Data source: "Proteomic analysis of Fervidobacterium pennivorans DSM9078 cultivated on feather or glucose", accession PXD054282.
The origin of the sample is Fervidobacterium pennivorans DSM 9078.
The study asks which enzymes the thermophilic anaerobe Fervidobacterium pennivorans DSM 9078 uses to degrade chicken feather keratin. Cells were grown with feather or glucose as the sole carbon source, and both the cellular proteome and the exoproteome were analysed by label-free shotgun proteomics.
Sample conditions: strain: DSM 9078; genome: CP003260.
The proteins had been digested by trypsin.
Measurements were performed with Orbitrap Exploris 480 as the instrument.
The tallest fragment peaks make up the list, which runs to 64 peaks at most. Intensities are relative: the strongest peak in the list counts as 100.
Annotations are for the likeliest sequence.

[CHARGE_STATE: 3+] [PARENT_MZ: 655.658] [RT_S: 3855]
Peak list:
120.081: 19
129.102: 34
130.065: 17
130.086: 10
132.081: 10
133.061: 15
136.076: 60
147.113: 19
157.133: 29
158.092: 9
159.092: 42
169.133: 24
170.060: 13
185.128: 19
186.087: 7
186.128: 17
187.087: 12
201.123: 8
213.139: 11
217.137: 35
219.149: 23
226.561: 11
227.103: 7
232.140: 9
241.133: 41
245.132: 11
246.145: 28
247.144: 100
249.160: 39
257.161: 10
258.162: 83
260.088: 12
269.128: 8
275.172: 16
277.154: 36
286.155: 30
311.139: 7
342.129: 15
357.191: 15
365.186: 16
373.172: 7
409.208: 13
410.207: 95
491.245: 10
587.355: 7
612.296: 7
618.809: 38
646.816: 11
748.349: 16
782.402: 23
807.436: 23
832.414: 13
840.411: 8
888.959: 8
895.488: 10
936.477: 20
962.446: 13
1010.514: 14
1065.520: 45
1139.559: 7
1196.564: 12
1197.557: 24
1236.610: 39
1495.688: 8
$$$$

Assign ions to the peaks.
* 147.113 = y1
* 275.172 = y2
* 491.245 = y4
* 782.402 = y6
* 895.488 = y7
* 1010.514 = y8
* 1139.559 = y9
* 1236.610 = y10
* 618.809 = y10^2
* 1495.688 = y13
* 748.349 = y13^2
* 840.411 = y15^2
* 286.155 = b2
* 357.191 = b3
* 129.102 = y1-H2O
* 130.086 = y1-NH3
* 257.161 = y2-H2O
* 373.172 = y3-NH3
* 187.087 = y3-NH3^2
* 258.162 = a2
* 260.088 = int. SGN[+0.9840]
* 342.129 = int. N[+0.9840]PE
* 136.076 = Y immonium
* 159.092 = W immonium

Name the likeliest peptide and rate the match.
WVALSGN[+0.9840]PEDIYKTDQK (strong)

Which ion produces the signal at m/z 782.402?
m/z 782.402 = y6; the last 6 residues (YKTDQK), charge 1+.

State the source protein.
Urocanate hydratase (hutU, H9UEG2), residues 356 to 372.